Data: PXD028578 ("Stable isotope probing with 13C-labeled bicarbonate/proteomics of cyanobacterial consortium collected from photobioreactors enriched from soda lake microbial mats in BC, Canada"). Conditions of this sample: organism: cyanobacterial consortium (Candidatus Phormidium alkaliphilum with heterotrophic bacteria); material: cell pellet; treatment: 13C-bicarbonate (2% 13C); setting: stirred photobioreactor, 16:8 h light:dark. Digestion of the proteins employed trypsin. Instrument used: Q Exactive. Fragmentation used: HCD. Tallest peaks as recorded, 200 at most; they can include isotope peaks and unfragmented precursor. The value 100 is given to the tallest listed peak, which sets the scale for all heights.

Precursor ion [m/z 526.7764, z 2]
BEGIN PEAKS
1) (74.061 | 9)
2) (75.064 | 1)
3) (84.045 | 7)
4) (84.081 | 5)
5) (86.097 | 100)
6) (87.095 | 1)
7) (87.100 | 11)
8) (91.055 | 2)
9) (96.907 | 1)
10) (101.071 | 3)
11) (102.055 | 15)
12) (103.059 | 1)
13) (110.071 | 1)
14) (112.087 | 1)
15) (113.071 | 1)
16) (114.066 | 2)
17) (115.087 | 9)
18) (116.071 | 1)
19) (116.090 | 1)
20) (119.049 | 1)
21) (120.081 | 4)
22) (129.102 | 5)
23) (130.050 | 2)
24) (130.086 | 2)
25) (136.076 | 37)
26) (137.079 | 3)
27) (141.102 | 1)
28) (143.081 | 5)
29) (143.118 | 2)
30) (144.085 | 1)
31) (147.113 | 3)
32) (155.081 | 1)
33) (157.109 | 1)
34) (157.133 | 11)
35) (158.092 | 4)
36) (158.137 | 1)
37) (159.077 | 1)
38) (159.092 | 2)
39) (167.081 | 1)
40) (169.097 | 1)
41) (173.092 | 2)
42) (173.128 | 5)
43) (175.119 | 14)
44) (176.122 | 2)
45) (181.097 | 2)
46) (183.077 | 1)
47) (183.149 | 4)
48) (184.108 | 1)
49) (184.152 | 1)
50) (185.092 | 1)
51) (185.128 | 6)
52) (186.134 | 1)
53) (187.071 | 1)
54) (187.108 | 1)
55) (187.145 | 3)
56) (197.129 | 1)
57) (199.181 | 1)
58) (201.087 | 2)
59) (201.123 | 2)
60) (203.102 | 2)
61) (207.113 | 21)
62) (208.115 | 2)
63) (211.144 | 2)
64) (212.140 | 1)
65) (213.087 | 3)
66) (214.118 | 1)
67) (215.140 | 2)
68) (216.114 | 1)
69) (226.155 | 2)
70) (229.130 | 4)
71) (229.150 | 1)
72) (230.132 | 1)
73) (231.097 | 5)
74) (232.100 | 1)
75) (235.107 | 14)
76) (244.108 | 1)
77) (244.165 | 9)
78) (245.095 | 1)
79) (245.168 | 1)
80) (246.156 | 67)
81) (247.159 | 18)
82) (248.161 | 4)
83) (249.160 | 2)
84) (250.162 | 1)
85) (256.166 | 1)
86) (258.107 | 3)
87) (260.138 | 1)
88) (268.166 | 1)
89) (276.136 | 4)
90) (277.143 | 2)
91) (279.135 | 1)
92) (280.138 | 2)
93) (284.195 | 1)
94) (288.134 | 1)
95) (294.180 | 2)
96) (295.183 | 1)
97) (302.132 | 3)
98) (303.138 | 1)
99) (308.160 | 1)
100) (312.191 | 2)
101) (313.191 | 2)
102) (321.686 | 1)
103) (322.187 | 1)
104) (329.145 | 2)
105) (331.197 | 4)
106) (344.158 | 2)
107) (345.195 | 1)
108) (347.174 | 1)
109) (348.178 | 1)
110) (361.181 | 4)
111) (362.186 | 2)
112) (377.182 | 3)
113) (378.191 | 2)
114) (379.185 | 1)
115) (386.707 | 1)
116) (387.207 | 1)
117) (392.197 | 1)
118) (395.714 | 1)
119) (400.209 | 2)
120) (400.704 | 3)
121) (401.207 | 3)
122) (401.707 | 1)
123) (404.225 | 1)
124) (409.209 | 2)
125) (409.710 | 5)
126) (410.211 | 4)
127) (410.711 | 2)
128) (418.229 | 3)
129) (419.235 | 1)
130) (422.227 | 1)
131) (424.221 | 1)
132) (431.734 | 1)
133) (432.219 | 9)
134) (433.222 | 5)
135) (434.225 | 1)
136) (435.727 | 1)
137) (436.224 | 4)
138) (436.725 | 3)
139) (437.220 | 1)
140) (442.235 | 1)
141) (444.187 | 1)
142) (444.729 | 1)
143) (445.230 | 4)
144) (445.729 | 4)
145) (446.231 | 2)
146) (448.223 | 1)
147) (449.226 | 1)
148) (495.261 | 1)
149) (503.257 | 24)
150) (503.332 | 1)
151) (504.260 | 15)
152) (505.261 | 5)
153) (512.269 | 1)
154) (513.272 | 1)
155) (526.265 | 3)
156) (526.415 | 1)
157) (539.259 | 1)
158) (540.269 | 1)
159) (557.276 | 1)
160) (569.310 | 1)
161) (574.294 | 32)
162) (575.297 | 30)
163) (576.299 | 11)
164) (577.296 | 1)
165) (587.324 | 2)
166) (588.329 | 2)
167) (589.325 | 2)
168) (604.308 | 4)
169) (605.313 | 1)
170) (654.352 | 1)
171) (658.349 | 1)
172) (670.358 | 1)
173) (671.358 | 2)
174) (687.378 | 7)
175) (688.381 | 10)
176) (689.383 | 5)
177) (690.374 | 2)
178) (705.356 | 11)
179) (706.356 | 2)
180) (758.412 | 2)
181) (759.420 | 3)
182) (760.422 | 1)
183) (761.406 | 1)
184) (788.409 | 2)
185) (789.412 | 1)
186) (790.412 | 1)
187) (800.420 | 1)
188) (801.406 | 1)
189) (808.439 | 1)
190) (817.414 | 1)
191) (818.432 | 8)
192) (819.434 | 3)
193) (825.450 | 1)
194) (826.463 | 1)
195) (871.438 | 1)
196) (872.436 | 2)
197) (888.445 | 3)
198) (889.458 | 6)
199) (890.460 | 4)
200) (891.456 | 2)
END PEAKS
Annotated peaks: {"147.113": "y1", "244.165": "y2", "331.197": "y3", "418.229": "y4", "604.308": "y5", "705.356": "y6", "818.432": "y7", "235.107": "b2", "129.102": "y1-18", "130.086": "y1-17", "226.155": "y2-18", "313.191": "y3-18", "801.406": "y7-17", "207.113": "a2", "74.061": "T immonium", "84.081": "K-17 immonium", "86.097": "L/I immonium", "136.076": "Y immonium", "159.092": "W immonium", "75.064": "T immonium+i", "87.100": "L/I immonium+i", "137.079": "Y immonium+i", "208.115": "a2+i", "245.168": "y2+i", "419.235": "y4+i", "605.313": "y5+i", "706.356": "y6+i", "819.434": "y7+i"}
Suggested sequence: YAITWSSPK
Reliability: confident, 99%
PTMs: none
Theoretical neutral mass: 1051.5338 Da
Precursor error: +4.2 ppm
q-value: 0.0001
Neutral mass: 1051.538 Da